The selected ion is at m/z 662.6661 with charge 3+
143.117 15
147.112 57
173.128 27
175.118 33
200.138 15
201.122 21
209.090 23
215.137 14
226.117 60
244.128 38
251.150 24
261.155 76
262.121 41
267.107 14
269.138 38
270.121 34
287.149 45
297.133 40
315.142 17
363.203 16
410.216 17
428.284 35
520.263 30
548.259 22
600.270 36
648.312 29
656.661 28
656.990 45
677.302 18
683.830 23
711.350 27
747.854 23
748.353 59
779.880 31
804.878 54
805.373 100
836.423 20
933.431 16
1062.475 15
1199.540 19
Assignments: 147.112 [y1] | 244.128 [y2-NH3] | 251.150 [LH internal] | 261.155 [y2] | 267.107 [HE internal] | 287.149 [a2] | 297.133 [b2-H2O] | 315.142 [b2] | 410.216 [b3-H2O] | 548.259 [b4-NH3] | 648.312 [b10-NH3^2] | 656.661 [precursor-H2O^3] | 656.990 [precursor-NH3^3] | 677.302 [b5-NH3] | 683.830 [b11-NH3^2] | 711.350 [y12^2] | 747.854 [b12-H2O^2] | 748.353 [b12-NH3^2] | 779.880 [y13^2] | 804.878 [b13-H2O^2] | 805.373 [b13-NH3^2] | 836.423 [y14^2]
Sequences that fit:
1. QWLHEIDRYAAENVNK: very likely
Mods: none
Formula: C88H132N26O27
Share of listed intensity explained: 62%
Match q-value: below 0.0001
Organism: Phaeodactylum tricornutum
Order not shown by the fragments: Q1-W2, E5-V14

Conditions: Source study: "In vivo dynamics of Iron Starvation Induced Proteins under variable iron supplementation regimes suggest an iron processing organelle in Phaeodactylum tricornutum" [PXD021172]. Organism(s): Phaeodactylum tricornutum. Digestion: trypsin. The instrument was Q Exactive Plus.